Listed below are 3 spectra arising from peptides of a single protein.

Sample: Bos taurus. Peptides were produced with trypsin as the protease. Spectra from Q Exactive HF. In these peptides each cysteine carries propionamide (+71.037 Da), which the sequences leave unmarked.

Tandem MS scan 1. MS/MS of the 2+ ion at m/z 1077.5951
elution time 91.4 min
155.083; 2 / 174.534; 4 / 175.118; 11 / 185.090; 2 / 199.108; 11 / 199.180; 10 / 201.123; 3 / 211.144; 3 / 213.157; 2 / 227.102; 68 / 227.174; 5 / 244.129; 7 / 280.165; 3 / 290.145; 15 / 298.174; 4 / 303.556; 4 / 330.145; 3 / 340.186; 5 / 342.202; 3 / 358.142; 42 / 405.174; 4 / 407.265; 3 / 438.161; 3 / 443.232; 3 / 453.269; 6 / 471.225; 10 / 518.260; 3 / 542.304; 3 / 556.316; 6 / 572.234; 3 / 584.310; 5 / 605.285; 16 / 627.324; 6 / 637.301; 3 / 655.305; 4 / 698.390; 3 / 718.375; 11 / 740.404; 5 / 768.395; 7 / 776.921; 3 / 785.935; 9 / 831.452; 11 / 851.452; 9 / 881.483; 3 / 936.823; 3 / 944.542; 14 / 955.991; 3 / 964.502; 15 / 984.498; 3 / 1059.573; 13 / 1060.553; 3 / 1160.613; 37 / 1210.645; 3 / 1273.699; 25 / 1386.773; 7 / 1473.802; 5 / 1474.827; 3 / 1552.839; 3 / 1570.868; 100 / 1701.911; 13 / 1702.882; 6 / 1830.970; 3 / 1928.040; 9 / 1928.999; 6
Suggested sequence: ILPEMPSLITDILLSLDDR
Probability: 99%
Peak identities: 175.118 (y1 +R), 290.145 (y2 +D), 405.174 (y3 +D), 518.260 (y4 +L), 605.285 (y5 +S), 718.375 (y6 +L), 831.452 (y7 +L), 944.542 (y8 +I), 1059.573 (y9 +D), 1160.613 (y10 +T), 1273.699 (y11 +I), 1386.773 (y12 +L), 1473.802 (y13 +S), 1570.868 (y14 +P), 785.935 (y14++), 1701.911 (y15 +M), 851.452 (y15++), 1830.970 (y16 +E), 1928.040 (y17 +P), 964.502 (y17++), 227.174 (b2 +IL), 453.269 (b4 +PE), 584.310 (b5 +M), 768.395 (b7 +PS), 881.483 (b8 +L), 1210.645 (b11 +ITD), 1552.839 (y14-H2O), 776.921 (y14-H2O++), 955.991 (y17-NH3++), 199.180 (a2), 556.316 (a5), 740.404 (a7), 185.090 (PS internal), 199.108 (PE-CO internal), 201.123 (SL internal), 211.144 (LP internal), 227.102 (PE internal), 280.165 (PSL-H2O internal), 298.174 (PSL internal), 340.186 (LPE internal), 342.202 (DIL internal), 358.142 (PEM internal), 471.225 (LPEM internal)

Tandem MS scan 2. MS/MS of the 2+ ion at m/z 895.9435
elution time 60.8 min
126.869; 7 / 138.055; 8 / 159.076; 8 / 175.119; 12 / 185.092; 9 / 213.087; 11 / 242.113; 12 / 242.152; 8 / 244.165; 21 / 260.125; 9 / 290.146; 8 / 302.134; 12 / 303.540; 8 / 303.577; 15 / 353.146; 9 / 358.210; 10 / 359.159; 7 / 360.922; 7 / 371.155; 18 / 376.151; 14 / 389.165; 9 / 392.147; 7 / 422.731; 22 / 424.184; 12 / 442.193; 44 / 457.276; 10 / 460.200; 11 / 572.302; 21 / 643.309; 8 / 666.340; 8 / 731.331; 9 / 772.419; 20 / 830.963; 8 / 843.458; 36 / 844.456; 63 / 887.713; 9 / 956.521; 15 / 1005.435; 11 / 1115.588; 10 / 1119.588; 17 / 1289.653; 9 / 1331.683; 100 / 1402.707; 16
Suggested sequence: TGTEAPDYLATVDVNPK
Probability: 99%
Peak identities: 244.165 (y2 +PK), 358.210 (y3 +N), 457.276 (y4 +V), 572.302 (y5 +D), 772.419 (y7 +TV), 843.458 (y8 +A), 1119.588 (y10 +YL), 1331.683 (y12 +PD), 666.340 (y12++), 1402.707 (y13 +A), 159.076 (b2 +TG), 260.125 (b3 +T), 389.165 (b4 +E), 460.200 (b5 +A), 242.113 (b3-H2O), 371.155 (b4-H2O), 442.193 (b5-H2O), 185.092 (PD-CO internal), 213.087 (PD internal), 302.134 (TEA internal), 376.151 (PDY internal)

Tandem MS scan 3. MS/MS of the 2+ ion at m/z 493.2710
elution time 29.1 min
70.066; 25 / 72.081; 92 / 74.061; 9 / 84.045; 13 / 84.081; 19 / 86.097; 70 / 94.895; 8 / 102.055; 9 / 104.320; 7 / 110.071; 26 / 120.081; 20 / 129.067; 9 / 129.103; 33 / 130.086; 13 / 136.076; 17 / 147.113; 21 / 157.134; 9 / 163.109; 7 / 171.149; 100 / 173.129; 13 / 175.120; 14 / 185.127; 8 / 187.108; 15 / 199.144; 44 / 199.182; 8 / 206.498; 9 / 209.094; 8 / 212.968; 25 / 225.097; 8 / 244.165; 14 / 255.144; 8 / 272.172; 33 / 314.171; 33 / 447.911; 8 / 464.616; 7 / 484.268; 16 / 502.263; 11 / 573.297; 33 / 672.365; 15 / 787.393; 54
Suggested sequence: VVDVATEPR
Probability: 99%
Peak identities: 175.120 (y1 +R), 272.172 (y2 +P), 502.263 (y4 +TE), 573.297 (y5 +A), 672.365 (y6 +V), 787.393 (y7 +D), 199.144 (b2 +VV), 314.171 (b3 +D), 255.144 (y2-NH3), 171.149 (a2), 70.066 (immonium P), 72.081 (immonium V), 74.061 (immonium T), 84.045 (immonium E-H2O), 102.055 (immonium E)

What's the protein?
Methanethiol oxidase (SELENBP1, Q2KJ32).

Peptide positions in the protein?
TGTEAPDYLATVDVNPK (36-52), VVDVATEPR (106-114), ILPEMPSLITDILLSLDDR (302-320).

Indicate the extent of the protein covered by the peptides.
45 of 472 residues (10%).